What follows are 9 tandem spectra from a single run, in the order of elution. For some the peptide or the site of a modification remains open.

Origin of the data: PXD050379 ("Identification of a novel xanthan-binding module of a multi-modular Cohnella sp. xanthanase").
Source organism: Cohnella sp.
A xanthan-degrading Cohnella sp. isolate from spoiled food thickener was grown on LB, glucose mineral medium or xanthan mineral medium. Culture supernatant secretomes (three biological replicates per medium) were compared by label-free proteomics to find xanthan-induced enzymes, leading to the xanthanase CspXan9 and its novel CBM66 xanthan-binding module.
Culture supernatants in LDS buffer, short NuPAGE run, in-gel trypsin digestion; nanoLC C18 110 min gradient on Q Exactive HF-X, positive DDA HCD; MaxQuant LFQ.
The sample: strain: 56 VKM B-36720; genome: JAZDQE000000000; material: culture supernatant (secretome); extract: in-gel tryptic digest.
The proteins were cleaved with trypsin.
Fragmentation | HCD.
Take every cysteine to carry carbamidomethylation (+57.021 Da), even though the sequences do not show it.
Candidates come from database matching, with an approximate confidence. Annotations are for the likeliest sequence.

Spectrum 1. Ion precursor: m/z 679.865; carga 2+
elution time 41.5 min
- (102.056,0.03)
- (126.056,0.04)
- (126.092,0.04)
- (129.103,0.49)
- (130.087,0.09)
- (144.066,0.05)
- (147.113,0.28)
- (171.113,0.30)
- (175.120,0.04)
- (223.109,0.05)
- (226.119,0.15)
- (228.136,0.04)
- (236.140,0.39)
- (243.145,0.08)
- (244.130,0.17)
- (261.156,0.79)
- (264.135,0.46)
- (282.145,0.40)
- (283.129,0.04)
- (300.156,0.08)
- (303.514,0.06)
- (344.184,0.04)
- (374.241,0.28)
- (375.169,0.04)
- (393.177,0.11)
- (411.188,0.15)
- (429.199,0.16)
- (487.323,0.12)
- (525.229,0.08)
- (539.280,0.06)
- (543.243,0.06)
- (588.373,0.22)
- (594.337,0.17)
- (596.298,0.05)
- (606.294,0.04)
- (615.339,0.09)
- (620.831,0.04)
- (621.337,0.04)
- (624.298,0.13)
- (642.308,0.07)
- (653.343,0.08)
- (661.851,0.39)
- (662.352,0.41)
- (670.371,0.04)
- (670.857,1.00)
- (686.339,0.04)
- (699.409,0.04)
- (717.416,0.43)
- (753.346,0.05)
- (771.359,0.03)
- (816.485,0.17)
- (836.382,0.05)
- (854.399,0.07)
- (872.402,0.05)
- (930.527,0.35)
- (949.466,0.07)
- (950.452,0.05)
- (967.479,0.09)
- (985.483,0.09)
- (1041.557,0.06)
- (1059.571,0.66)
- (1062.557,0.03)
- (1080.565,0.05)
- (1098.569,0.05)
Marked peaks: {"147.113": "y1", "261.156": "y2", "374.241": "y3", "487.323": "y4", "588.373": "y5", "717.416": "y6", "816.485": "y7", "930.527": "y8", "1059.571": "y9", "594.337": "y10 2+", "300.156": "b2", "429.199": "b3", "543.243": "b4", "642.308": "b5", "771.359": "b6", "872.402": "b7", "985.483": "b8", "1098.569": "b9", "129.103": "y1-H2O", "130.087": "y1-NH3", "243.145": "y2-H2O", "244.130": "y2-NH3", "699.409": "y6-H2O", "1041.557": "y9-H2O", "282.145": "b2-H2O", "283.129": "b2-NH3", "411.188": "b3-H2O", "525.229": "b4-H2O", "624.298": "b5-H2O", "753.346": "b6-H2O", "967.479": "b8-H2O", "1080.565": "b9-H2O", "144.066": "a1", "670.857": "p-H2O 2+", "228.136": "int(IN)", "344.184": "int(ETL)", "102.056": "immonium E"}
ID: (+42.01)-EKENVETLINK 0.85
Modifications: acetylation on the N-terminus
Precursor neutral mass: 1357.715 Da
Residues the ladder does not order: none

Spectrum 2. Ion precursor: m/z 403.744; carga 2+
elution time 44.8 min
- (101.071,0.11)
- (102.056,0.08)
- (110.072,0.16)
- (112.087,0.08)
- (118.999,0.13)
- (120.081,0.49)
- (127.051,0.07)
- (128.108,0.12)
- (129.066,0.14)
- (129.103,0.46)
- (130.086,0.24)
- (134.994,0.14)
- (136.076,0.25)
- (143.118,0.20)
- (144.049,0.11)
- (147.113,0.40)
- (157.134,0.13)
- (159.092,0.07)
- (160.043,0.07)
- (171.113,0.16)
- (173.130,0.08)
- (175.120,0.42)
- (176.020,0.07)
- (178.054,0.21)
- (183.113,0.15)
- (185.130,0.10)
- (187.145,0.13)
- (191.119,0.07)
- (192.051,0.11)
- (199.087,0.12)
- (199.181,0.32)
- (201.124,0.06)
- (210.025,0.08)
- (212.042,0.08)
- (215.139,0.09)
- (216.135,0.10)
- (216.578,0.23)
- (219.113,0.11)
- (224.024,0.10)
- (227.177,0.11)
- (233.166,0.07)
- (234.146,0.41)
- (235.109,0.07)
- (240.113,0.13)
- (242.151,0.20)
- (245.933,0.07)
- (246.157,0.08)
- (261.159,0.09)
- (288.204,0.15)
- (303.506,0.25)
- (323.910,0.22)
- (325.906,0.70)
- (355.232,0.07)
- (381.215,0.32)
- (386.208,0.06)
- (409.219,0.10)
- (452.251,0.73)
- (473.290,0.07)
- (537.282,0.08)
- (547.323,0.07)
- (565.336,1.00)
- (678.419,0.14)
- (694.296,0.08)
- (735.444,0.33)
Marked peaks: {"147.113": "y1", "234.146": "y2", "452.251": "y4", "565.336": "y5", "171.113": "b1", "242.151": "b2", "355.232": "b3", "129.103": "y1-H2O", "130.086": "y1-NH3", "216.135": "y2-H2O", "547.323": "y5-H2O", "143.118": "a1", "120.081": "immonium F"}
ID: (+42.01)-KALFASK 0.85
Modifications: acetylation on the N-terminus
Precursor neutral mass: 805.473 Da
Residues the ladder does not order: F4-A5

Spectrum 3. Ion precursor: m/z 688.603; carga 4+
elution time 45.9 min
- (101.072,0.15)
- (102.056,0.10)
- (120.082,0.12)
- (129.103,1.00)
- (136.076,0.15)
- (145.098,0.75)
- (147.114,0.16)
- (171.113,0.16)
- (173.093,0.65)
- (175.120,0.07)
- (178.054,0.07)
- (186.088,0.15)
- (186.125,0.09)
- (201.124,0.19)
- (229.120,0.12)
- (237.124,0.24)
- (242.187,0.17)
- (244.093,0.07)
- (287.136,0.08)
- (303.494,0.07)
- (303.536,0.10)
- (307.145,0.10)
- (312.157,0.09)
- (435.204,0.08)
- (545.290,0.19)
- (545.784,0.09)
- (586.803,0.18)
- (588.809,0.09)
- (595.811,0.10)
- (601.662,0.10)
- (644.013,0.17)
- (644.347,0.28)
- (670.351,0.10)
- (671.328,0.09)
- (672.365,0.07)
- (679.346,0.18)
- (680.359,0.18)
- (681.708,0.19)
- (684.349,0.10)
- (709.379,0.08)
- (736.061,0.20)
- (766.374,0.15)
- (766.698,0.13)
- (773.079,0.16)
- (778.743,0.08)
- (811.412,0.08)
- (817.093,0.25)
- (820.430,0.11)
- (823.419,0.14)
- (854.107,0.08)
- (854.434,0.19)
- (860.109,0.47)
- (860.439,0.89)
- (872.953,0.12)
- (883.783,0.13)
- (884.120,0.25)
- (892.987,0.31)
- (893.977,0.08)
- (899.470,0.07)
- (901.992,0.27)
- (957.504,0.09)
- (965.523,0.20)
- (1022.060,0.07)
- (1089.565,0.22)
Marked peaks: {"147.114": "y1", "307.145": "y2", "435.204": "y4", "709.379": "y13 2+", "823.419": "y15 2+", "872.953": "y16 2+", "965.523": "y18 2+", "644.013": "y18 3+", "1022.060": "y19 2+", "681.708": "y19 3+", "736.061": "y20 3+", "778.743": "y21 3+", "817.093": "y22 3+", "860.109": "y23 3+", "883.783": "y24 3+", "173.093": "b2", "129.103": "y1-H2O", "644.347": "y6-NH3", "145.098": "a2", "101.072": "immonium Q", "102.056": "immonium E", "136.076": "immonium Y", "860.439": "y23 3+ iso1", "884.120": "y24 3+ iso1"}
ID: TAEDQYIGKVNNTEEGRLALIGACK selected as M+1 0.98
Modifications: only the fixed ones
Precursor neutral mass: 2750.383 Da (M+1 peak)
Residues the ladder does not order: G8-K9, T13-I21, G22-A23

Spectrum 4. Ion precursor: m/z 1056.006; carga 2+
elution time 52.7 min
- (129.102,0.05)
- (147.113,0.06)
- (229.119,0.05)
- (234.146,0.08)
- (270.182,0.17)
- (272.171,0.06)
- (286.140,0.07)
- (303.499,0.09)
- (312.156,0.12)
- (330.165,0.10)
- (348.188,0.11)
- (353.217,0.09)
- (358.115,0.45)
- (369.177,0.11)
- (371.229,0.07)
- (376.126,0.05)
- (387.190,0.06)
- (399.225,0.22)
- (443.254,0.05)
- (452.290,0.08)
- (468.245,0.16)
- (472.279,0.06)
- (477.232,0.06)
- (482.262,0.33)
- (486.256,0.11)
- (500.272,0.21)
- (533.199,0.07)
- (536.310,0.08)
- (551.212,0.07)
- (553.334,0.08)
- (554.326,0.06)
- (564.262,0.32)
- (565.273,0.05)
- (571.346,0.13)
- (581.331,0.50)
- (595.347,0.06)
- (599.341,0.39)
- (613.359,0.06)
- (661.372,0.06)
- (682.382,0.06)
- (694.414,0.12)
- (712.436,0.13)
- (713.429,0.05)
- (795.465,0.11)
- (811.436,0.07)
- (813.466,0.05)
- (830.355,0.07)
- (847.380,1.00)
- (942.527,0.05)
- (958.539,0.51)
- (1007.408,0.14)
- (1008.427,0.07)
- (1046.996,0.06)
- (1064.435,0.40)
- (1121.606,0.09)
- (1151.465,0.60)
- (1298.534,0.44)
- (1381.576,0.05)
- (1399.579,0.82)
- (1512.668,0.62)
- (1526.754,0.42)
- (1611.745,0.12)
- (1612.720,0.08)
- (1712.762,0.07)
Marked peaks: none made
ID: no confident match
Precursor neutral mass: 2109.997 Da

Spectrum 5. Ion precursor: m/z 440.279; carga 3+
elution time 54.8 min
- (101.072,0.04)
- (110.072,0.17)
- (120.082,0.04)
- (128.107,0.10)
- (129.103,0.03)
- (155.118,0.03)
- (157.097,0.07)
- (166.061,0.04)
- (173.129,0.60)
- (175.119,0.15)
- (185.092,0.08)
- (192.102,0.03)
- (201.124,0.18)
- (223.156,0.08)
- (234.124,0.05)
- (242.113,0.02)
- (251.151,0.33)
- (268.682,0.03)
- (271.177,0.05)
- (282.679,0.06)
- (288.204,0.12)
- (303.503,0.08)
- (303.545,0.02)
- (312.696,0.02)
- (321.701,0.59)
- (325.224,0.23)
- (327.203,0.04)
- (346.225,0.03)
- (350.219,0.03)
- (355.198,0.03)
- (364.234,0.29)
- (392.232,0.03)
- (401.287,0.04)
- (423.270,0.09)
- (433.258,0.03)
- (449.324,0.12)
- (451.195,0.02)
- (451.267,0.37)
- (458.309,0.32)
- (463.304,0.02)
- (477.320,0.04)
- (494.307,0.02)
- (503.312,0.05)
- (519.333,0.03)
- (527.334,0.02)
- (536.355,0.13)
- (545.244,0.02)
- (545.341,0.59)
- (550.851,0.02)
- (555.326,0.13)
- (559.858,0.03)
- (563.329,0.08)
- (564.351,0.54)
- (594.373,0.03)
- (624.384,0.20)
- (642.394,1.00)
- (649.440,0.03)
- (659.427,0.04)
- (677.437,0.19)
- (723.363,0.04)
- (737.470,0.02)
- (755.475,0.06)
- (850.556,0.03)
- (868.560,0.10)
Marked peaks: none made
ID: no reliable match
Precursor neutral mass: 1317.815 Da

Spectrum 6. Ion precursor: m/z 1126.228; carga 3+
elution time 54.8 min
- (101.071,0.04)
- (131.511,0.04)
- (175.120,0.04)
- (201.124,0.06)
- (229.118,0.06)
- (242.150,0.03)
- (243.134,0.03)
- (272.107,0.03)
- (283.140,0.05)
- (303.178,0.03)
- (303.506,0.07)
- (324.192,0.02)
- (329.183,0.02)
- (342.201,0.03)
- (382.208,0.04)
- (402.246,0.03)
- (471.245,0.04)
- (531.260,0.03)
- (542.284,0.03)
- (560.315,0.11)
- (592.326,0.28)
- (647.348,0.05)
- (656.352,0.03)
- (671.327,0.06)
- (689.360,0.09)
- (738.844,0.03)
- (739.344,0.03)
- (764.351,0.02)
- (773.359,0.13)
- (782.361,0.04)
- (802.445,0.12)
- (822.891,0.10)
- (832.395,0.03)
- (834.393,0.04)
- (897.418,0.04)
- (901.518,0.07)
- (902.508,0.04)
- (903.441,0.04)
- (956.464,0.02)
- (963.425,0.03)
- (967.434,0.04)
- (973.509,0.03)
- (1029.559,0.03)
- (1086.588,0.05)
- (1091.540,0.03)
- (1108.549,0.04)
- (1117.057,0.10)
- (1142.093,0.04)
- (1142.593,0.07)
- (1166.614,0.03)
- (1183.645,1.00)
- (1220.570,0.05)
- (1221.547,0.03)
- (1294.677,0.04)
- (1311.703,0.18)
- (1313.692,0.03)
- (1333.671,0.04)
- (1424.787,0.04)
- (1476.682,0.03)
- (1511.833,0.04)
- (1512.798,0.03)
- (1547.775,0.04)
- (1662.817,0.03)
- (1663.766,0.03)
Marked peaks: {"175.120": "y1", "303.178": "y2", "402.246": "y3", "560.315": "y5", "689.360": "y6", "802.445": "y7", "901.518": "y8", "1029.559": "y9", "1086.588": "y10", "1183.645": "y11", "592.326": "y11 2+", "1311.703": "y12", "656.352": "y12 2+", "1424.787": "y13", "1511.833": "y14", "229.118": "b2", "342.201": "b3", "471.245": "b4", "542.284": "b5", "671.327": "b6", "834.393": "b7", "963.425": "b8", "1166.614": "y11-NH3", "1294.677": "y12-NH3", "647.348": "y12-H2O 2+", "324.192": "b3-H2O", "201.124": "a2", "242.150": "int(LQ)", "243.134": "int(LE)", "283.140": "int(QPG)", "329.183": "int(SLQ)", "382.208": "int(PGQV)", "101.071": "immonium Q"}
ID: EVLEAEYEAQKQ(+0.98)SVMESLQPGQVLEGTVQR 0.30 or EVLEAEYEAQKQSVMESLQPGQVLEGTVQR selected as M+1 0.30 or EVLEAEYEAQ(+0.98)KQSVMESLQPGQVLEGTVQR 0.25
Precursor neutral mass: 3375.662 Da

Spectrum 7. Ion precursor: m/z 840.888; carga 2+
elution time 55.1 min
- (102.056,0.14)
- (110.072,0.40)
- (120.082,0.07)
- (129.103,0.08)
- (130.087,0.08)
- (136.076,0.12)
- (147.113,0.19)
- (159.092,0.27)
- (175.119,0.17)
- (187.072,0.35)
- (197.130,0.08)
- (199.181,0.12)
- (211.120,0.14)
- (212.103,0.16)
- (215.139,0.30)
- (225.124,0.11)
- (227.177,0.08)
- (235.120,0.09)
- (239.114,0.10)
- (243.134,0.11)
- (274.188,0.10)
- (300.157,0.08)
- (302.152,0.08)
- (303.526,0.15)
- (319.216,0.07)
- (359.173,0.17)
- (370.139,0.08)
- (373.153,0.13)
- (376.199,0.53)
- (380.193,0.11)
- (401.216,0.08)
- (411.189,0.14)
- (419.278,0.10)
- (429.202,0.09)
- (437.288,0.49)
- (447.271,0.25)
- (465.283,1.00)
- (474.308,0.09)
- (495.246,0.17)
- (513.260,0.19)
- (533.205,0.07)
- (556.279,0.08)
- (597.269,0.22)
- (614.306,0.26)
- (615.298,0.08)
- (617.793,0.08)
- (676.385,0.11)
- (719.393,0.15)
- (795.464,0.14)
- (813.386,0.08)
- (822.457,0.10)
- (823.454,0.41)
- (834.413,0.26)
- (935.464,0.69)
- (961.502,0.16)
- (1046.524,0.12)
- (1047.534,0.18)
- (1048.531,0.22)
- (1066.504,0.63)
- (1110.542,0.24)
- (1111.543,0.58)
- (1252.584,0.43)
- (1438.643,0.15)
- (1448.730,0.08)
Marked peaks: {"175.119": "y1", "274.188": "y2", "474.308": "y4", "719.393": "y6", "834.413": "y7", "935.464": "y8", "1066.504": "y9", "1252.584": "y10", "1438.643": "y12", "243.134": "b2", "300.157": "b3", "429.202": "b4", "617.793": "y10-H2O 2+", "225.124": "b2-H2O", "411.189": "b4-H2O", "597.269": "b5-H2O", "102.056": "a1", "215.139": "a2", "373.153": "int(GEW)", "159.092": "immonium W"}
ID: ELGEWMTN(+0.98)NMTVVR 0.95
Modifications: deamidation on N8
Precursor neutral mass: 1679.761 Da
Residues the ladder does not order: E1-L2, N9-M10, T11-V12

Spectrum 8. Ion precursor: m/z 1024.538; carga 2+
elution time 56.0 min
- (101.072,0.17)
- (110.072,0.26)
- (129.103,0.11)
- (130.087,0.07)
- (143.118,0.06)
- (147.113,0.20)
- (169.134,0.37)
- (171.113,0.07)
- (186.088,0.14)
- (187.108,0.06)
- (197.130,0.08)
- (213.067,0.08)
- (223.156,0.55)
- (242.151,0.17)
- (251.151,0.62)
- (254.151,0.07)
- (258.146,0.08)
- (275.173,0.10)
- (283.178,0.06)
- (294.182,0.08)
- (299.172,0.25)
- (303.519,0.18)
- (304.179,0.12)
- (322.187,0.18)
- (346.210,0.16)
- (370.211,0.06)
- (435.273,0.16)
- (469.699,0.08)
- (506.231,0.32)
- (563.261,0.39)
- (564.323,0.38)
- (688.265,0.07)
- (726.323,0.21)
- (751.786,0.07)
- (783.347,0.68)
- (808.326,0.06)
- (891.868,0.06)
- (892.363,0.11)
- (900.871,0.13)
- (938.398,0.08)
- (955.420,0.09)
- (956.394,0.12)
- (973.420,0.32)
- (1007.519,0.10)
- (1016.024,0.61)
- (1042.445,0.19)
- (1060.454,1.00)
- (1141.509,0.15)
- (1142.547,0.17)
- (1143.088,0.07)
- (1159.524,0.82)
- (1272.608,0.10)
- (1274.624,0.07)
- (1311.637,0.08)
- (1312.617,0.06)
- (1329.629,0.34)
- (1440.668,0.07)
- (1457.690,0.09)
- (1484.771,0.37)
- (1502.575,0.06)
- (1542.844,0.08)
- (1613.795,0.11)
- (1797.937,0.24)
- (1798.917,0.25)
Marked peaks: {"506.231": "y5", "1274.624": "y12", "1484.771": "y14", "1613.795": "y15", "1797.937": "y17", "251.151": "b2", "322.187": "b3", "435.273": "b4", "564.323": "b5", "1542.844": "b14", "304.179": "b3-H2O", "223.156": "a2", "1016.024": "p-NH3 2+", "110.072": "immonium H"}
ID: HIALEPLAERPAIMPEGGF 0.75
Precursor neutral mass: 2047.061 Da

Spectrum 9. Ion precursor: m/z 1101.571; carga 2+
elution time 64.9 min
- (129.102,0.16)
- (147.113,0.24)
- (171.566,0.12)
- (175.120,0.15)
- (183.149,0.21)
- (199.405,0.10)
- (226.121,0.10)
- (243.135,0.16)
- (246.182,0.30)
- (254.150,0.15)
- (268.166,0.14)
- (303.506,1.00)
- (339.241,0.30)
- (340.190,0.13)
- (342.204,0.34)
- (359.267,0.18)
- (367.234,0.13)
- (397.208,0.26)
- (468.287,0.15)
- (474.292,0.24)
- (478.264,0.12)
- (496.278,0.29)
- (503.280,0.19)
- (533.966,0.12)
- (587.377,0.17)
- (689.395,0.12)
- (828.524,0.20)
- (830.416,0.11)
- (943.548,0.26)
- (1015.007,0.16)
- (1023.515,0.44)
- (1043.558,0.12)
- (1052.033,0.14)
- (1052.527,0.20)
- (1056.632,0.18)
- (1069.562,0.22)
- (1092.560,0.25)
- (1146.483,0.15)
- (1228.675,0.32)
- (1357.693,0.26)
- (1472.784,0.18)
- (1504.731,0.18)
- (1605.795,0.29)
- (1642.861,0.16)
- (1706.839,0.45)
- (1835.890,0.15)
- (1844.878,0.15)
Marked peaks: {"147.113": "y1", "246.182": "y2", "359.267": "y3", "474.292": "y4", "587.377": "y5", "828.524": "y7", "943.548": "y8", "1056.632": "y9", "254.150": "b3", "367.234": "b4", "496.278": "b5", "478.264": "b5-H2O", "129.102": "a2", "339.241": "a4", "268.166": "int(GPL)", "340.190": "int(PLE)", "342.204": "int(LLD)", "397.208": "int(GPLE)"}
ID: VGPLETTMEGELDQLLDIVK selected as M+2 0.90
Modifications: none
Precursor neutral mass: 2201.127 Da (M+2 peak)
Residues the ladder does not order: V1-P3, T6-E11, Q14-L15